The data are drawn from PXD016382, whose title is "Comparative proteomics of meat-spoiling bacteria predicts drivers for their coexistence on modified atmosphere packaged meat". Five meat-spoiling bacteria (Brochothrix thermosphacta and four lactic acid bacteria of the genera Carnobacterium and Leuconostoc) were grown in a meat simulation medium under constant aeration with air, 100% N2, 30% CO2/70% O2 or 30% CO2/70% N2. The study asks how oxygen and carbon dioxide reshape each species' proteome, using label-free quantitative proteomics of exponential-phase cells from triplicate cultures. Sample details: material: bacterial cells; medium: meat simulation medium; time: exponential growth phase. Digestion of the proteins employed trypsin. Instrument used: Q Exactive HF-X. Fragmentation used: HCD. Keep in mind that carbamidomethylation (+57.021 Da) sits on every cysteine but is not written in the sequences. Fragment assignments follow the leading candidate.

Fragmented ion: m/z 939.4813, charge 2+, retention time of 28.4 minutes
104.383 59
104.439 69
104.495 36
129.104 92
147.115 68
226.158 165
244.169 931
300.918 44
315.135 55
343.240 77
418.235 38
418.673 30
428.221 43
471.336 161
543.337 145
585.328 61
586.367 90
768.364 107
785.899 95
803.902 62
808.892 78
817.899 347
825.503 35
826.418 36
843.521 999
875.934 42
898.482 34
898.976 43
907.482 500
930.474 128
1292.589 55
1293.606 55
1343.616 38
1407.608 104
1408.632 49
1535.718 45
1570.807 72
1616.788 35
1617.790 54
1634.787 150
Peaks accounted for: [(244.169, "y2"), (907.482, "prec-CH4SO 2+"), (817.899, "b15 2+"), (226.158, "y2-H2O"), (471.336, "y4"), (1634.787, "b15"), (930.474, "prec-H2O 2+"), (768.364, "b14 2+"), (1407.608, "b13"), (129.104, "y1-H2O"), (586.367, "y5"), (808.892, "b15-H2O 2+"), (343.240, "y3"), (147.115, "y1"), (315.135, "b4-H2O"), (1292.589, "b12"), (1617.790, "b15-H2O iso1"), (1535.718, "b14"), (428.221, "b5-H2O"), (1616.788, "b15-H2O")]
Sequence: SGSTIETTM[Oxidation]RPDDKVPK - 0.90
Formula: C77H132N22O30S | Monoisotopic mass: 1876.9200 Da | Precursor error: +14.9 ppm | Explained intensity: 62% | Source protein: Elongation factor P (efp, A0A1D2LCJ3) | Location: 46-62 | Measured neutral mass: 1876.948 Da